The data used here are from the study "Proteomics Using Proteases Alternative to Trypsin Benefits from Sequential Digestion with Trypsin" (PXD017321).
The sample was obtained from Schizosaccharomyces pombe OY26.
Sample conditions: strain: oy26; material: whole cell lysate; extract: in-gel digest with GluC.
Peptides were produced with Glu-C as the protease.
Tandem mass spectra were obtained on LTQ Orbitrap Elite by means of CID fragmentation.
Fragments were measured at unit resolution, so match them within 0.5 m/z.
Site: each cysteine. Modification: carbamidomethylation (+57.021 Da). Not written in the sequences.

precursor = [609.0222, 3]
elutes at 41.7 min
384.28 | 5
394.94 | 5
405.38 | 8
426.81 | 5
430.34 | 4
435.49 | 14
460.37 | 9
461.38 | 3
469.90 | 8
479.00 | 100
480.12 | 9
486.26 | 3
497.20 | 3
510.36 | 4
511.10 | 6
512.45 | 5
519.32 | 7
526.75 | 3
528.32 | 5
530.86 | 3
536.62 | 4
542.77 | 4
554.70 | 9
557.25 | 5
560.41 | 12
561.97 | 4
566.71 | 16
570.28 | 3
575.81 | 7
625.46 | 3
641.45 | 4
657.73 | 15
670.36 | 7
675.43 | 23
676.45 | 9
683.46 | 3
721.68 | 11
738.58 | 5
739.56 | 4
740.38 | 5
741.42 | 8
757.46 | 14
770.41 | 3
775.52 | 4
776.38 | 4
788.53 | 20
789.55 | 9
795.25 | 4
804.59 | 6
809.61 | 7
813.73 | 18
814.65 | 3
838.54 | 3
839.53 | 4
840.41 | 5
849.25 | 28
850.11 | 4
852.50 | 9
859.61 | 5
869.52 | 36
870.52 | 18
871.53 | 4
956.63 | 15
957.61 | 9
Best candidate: KALAKAGNDPAISKKLAE (confidence 99%)
Formula: C80H141N23O25
Bonds covered: 9 of 17
Neutral mass: 1824.045 Da
Stretches of unproven order: L3-A4, A6-D9, S13-K14, K15-E18
Peak identities:
384.28 | 5 = b4
394.94 | 5 = ?
405.38 | 8 = ?
426.81 | 5 = ?
430.34 | 4 = ?
435.49 | 14 = b9++
460.37 | 9 = y4
461.38 | 3 = y4 M+1
469.90 | 8 = ?
479.00 | 100 = y9++
480.12 | 9 = ?
486.26 | 3 = ?
497.20 | 3 = ?
510.36 | 4 = ?
511.10 | 6 = ?
512.45 | 5 = b5
519.32 | 7 = b11++
526.75 | 3 = ?
528.32 | 5 = ?
530.86 | 3 = ?
536.62 | 4 = ?
542.77 | 4 = ?
554.70 | 9 = ?
557.25 | 5 = ?
560.41 | 12 = ?
561.97 | 4 = ?
566.71 | 16 = ?
570.28 | 3 = ?
575.81 | 7 = ?
625.46 | 3 = ?
641.45 | 4 = ?
657.73 | 15 = y13++
670.36 | 7 = ?
675.43 | 23 = y6
676.45 | 9 = y6 M+1
683.46 | 3 = b14++
721.68 | 11 = y14++
738.58 | 5 = ?
739.56 | 4 = ?
740.38 | 5 = ?
741.42 | 8 = ?
757.46 | 14 = ?
770.41 | 3 = ?
775.52 | 4 = ?
776.38 | 4 = ?
788.53 | 20 = y7
789.55 | 9 = y7 M+1
795.25 | 4 = ?
804.59 | 6 = ?
809.61 | 7 = ?
813.73 | 18 = y16++
814.65 | 3 = ?
838.54 | 3 = ?
839.53 | 4 = ?
840.41 | 5 = ?
849.25 | 28 = y17++
850.11 | 4 = ?
852.50 | 9 = b9-NH3
859.61 | 5 = y8
869.52 | 36 = b9
870.52 | 18 = b9 M+1
871.53 | 4 = ?
956.63 | 15 = y9
957.61 | 9 = y9 M+1